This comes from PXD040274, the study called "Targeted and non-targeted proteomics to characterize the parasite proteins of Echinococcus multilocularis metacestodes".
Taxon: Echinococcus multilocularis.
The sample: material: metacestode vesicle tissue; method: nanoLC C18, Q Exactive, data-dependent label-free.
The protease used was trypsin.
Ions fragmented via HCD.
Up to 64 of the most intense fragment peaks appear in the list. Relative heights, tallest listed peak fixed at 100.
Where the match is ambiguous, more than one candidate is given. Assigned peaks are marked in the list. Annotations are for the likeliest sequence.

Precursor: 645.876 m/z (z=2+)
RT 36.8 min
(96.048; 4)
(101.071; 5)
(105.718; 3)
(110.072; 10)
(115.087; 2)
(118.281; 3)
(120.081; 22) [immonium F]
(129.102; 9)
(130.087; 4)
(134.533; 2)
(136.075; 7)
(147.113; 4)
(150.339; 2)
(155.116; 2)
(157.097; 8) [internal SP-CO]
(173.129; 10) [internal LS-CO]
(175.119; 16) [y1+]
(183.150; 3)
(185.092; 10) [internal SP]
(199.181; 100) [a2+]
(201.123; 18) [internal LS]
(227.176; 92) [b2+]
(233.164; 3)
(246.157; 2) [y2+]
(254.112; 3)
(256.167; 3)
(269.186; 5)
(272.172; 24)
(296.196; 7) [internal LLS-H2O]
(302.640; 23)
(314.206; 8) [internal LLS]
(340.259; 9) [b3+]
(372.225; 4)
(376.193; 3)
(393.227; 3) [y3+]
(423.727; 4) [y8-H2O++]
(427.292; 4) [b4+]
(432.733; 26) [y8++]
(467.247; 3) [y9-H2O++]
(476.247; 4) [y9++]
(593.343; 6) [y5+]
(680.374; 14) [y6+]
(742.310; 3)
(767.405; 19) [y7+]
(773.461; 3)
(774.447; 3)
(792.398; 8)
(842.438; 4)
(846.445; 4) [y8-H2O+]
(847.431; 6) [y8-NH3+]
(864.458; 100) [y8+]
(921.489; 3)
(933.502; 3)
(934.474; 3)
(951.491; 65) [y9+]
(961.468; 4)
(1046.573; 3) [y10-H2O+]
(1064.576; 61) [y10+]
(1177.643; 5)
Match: ILLSPSSSLFAR (0.99)
Modifications: none
Matched intensity: 79%
Bond coverage: 9 of 11
Protein: Deoxyhypusine hydroxylase (A0A068Y6U4)
Taxon: Echinococcus multilocularis